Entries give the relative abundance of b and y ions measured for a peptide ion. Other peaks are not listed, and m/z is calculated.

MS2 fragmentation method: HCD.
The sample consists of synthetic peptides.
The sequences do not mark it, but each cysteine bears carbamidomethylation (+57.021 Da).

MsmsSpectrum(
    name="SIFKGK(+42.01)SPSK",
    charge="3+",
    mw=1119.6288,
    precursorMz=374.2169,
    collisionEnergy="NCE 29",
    peaks=[(147.11, 10.0, "y1"), (201.12, 9.0, "b2"), (234.14, 7.0, "y2"), (331.20, 28.0, "y3"), (387.23, 33.0, "y7²⁺"), (418.23, 16.0, "y4"), (460.76, 36.0, "y8²⁺"), (517.31, 1.0, "y9²⁺"), (588.34, 3.0, "y5"), (645.36, 100.0, "y6"), (773.45, 14.0, "y7"), (920.52, 1.0, "y8")]
)

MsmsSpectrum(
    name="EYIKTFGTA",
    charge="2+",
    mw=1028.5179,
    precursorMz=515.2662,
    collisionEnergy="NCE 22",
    peaks=[(191.10, 30.0, "y2"), (248.12, 14.0, "y3"), (293.11, 34.0, "b2"), (369.21, 12.0, "y7²⁺"), (395.19, 12.0, "y4"), (406.20, 6.0, "b3"), (470.74, 10.0, "b8²⁺"), (496.24, 15.0, "y5"), (624.34, 100.0, "y6"), (737.42, 68.0, "y7"), (782.41, 5.0, "b6"), (839.43, 5.0, "b7"), (940.48, 7.0, "b8")]
)

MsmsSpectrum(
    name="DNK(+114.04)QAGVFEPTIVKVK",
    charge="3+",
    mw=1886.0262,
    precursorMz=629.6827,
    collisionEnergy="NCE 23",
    peaks=[(147.11, 4.0, "y1"), (230.08, 5.0, "b2"), (246.18, 2.0, "y2"), (364.67, 2.0, "b6²⁺"), (374.28, 5.0, "y3"), (392.77, 70.0, "y7²⁺"), (414.20, 6.0, "b7²⁺"), (457.29, 4.0, "y8²⁺"), (472.22, 11.0, "b3"), (473.34, 5.0, "y4"), (487.74, 8.0, "b8²⁺"), (530.82, 23.0, "y9²⁺"), (552.26, 15.0, "b9²⁺"), (580.36, 4.0, "y10²⁺"), (586.43, 5.0, "y5"), (600.27, 6.0, "b4"), (608.87, 9.0, "y11²⁺"), (644.39, 18.0, "y12²⁺"), (651.31, 2.0, "b11²⁺"), (671.31, 6.0, "b5"), (687.48, 9.0, "y6"), (708.42, 23.0, "y13²⁺"), (728.33, 9.0, "b6"), (784.53, 100.0, "y7"), (821.43, 2.0, "b14²⁺"), (827.40, 30.0, "b7"), (829.49, 19.0, "y14²⁺"), (870.97, 3.0, "b15²⁺"), (913.57, 15.0, "y8"), (974.47, 10.0, "b8"), (1060.64, 14.0, "y9"), (1103.51, 20.0, "b9")]
)

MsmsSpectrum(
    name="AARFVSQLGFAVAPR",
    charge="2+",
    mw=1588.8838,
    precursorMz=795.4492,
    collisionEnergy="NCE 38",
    peaks=[(143.08, 40.0, "b2"), (175.12, 66.0, "y1"), (272.17, 53.0, "y2"), (299.18, 45.0, "b3"), (343.21, 27.0, "y3"), (442.28, 19.0, "y4"), (446.25, 15.0, "b4"), (465.76, 22.0, "b9²⁺"), (513.31, 14.0, "y5"), (539.30, 8.0, "b10²⁺"), (545.32, 10.0, "b5"), (574.81, 6.0, "b11²⁺"), (632.35, 8.0, "b6"), (660.38, 7.0, "y6"), (717.40, 53.0, "y7"), (724.41, 14.0, "y13²⁺"), (760.41, 31.0, "b7"), (830.49, 35.0, "y8"), (873.49, 12.0, "b8"), (930.52, 61.0, "b9"), (958.55, 23.0, "y9"), (1045.58, 100.0, "y10"), (1077.58, 15.0, "b10"), (1144.65, 50.0, "y11"), (1148.62, 41.0, "b11"), (1247.69, 21.0, "b12"), (1291.72, 63.0, "y12"), (1318.73, 20.0, "b13")]
)